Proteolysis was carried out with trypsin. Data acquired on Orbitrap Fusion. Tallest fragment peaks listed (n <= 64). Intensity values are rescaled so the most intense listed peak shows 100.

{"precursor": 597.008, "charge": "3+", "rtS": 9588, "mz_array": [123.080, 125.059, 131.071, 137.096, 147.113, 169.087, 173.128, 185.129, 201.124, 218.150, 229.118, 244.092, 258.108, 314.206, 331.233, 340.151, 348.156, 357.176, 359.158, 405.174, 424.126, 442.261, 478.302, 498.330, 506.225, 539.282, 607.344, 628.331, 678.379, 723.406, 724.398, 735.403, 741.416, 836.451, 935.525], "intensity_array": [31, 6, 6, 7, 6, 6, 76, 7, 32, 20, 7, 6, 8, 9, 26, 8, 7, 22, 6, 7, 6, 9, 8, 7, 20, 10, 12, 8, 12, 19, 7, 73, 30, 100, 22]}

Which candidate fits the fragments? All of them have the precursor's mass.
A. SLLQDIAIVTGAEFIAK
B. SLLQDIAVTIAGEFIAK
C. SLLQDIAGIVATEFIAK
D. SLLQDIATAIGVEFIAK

A
Series b and y, matched ions: 13 for A, 10 for B, 9 for C and 9 for D.

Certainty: 99%
Matched peaks:
147.113 → y1
173.128 → a2
185.129 → IA internal
201.124 → b2
218.150 → y2
229.118 → DI internal
244.092 → QD internal
258.108 → GAE internal
314.206 → b3
331.233 → y3
348.156 → AEF internal
357.176 → LQD internal
359.158 → TGAE internal
405.174 → GAEF internal
442.261 → b4
478.302 → y4
539.282 → b5-H2O
607.344 → y5
678.379 → y6
723.406 → b7-H2O
735.403 → y7
741.416 → b7
836.451 → y8
935.525 → y9